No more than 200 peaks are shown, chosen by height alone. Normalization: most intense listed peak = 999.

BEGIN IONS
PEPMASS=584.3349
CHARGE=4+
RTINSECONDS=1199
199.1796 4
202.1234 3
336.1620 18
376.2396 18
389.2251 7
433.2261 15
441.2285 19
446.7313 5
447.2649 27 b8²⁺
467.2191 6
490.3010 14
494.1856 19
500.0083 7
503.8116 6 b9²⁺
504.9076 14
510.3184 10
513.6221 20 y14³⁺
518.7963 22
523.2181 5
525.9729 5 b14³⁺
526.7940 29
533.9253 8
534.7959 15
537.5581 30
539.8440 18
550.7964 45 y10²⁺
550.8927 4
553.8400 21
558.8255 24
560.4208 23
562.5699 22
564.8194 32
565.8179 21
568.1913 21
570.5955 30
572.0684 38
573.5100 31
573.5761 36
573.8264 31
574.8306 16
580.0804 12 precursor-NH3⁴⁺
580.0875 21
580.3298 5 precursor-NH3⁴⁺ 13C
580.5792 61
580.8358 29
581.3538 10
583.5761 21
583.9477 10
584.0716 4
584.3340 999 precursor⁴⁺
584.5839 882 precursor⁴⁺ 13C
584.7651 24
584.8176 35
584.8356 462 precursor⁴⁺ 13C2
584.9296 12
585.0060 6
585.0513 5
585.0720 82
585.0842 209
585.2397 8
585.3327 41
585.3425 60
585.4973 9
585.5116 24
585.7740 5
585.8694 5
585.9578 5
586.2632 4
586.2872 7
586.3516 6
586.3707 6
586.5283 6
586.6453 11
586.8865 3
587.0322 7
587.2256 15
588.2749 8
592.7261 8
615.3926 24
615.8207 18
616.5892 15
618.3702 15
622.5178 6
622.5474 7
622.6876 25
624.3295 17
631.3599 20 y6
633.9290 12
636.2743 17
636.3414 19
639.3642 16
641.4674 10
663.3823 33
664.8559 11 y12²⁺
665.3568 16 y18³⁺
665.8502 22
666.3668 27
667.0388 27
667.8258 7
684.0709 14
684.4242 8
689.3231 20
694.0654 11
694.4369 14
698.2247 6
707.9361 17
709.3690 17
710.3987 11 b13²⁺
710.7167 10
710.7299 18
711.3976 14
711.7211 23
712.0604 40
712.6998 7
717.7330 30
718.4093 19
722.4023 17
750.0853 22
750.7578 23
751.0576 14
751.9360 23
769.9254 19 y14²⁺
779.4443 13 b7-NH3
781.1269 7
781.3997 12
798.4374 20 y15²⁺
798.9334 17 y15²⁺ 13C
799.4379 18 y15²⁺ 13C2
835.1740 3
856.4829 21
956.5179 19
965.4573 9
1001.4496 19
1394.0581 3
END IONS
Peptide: AIRERLGPLVEQGRQRTANLG (highly likely)
Modifications: none; Calculated monoisotopic mass: 2333.3040 Da; Error: +2.8 ppm; Matched intensity: 54%; Backbone bonds with an ion: 9 of 20; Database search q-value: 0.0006; From protein: Apolipoprotein E (Apoe, P08226); Position in protein: 186-206; Taxon: Mus musculus; Observed mass: 2333.310 Da

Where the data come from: Taxon: Mus musculus. Sample conditions: material: liver; extract: endogenous peptide extract. The workflow contained no protease digestion step. Recorded on timsTOF HT.